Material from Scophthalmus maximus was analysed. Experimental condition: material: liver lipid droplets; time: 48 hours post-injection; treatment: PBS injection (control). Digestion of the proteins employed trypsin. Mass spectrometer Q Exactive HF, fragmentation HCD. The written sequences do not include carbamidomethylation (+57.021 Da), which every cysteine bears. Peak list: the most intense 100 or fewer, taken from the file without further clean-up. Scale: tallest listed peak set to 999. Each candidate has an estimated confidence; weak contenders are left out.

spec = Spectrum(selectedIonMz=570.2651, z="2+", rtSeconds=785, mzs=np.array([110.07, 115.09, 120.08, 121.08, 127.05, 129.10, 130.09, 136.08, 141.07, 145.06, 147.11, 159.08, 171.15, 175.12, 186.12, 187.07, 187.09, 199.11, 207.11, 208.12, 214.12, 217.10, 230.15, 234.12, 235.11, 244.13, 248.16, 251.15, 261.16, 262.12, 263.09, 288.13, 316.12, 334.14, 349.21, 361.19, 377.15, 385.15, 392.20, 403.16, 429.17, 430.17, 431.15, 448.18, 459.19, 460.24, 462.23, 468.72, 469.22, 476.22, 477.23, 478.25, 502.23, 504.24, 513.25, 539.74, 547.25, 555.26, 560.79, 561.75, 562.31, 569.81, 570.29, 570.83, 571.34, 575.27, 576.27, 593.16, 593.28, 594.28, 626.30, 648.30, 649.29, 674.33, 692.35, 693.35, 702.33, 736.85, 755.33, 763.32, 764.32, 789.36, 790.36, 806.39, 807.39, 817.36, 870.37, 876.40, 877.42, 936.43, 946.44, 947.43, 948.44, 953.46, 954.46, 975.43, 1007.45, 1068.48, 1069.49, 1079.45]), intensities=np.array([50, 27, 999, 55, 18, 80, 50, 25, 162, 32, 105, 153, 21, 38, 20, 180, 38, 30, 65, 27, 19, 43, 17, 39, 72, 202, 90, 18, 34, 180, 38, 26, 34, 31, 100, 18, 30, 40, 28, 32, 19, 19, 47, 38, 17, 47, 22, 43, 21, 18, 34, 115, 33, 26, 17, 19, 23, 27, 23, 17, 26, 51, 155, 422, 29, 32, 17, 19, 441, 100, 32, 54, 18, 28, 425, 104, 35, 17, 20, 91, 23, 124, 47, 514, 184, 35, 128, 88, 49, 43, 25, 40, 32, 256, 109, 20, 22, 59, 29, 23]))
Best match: ADFNVDETTK (confident)
Calculated mass: 1138.5142 Da
Explained intensity: 65%
Backbone bonds with an ion: 9 of 9
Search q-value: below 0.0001
Residues whose order the peaks leave open: none
Assigned peaks: 120.08 F immonium | 121.08 F immonium isotope | 129.10 y1-H2O | 130.09 y1-NH3 | 147.11 y1 | 159.08 a2 | 186.12 internal NV-CO | 187.07 b2 | 214.12 internal NV | 230.15 y2-H2O | 234.12 internal FN-CO | 248.16 y2 | 262.12 internal FN | 288.13 y5-H2O^2 | 334.14 b3 | 349.21 y3 | 361.19 internal FNV | 377.15 internal DFN | 431.15 b4-NH3 | 448.18 b4 | 460.24 y4-H2O | 468.72 y8-NH3^2 | 469.22 y8-NH3^2 isotope | 477.23 y8^2 | 478.25 y4 | 547.25 b5 | 561.75 parent-NH3^2 | 575.27 y5-H2O | 576.27 y5-H2O isotope | 593.28 y5 | 594.28 y5 isotope | 674.33 y6-H2O | 692.35 y6 | 693.35 y6 isotope | 789.36 y7-NH3 | 790.36 y7-NH3 isotope | 806.39 y7 | 807.39 y7 isotope | 936.43 y8-NH3 | 953.46 y8 | 954.46 y8 isotope | 1068.48 y9 | 1069.49 y9 isotope